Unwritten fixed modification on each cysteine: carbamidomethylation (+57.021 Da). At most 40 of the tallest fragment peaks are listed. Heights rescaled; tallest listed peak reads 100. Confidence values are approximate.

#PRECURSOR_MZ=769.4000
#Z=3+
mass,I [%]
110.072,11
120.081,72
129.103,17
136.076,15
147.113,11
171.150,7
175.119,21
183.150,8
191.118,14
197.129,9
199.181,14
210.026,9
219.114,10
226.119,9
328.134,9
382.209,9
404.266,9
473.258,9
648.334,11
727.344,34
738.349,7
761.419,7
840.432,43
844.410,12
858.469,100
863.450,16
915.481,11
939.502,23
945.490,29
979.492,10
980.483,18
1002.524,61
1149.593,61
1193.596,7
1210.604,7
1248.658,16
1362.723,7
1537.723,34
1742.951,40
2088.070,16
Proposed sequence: FAPTM(ox)PQGVIVFGSPIEDTKR
Posterior probability: 0.99
Alternative assignments: none found
Modified residues: oxidation on M5; Formula: C104H164N26O31S; Calculated mass: 2305.1777 Da; Precursor error: +0.2 ppm; Explained intensity: 61%; Bond coverage: 11 of 20; Precursor neutral mass: 2305.178 Da; Residues whose order the peaks leave open: F1-A2, P3-M5, P6-I10, E17-D18, T19-K20
Assignments:
120.08  imm. F
175.12  y1
191.12  a2
219.11  b2
226.12  internal PQ
382.21  internal PQGV
404.27  y3
473.26  y8²⁺
648.33  y5
761.42  y6
858.47  y7
863.45  y16-NH3²⁺
945.49  y8
1002.52  y9
1149.59  y10
1248.66  y11
1742.95  y16
2088.07  y19

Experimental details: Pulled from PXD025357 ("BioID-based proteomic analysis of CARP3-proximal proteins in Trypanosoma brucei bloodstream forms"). Source species: Trypanosoma brucei. The sample: material: cells; time: bloodstream form. The proteins were cleaved with trypsin. Measurements were performed with Q Exactive as the instrument. The software merged each recognised isotope cluster into one peak at charge 1.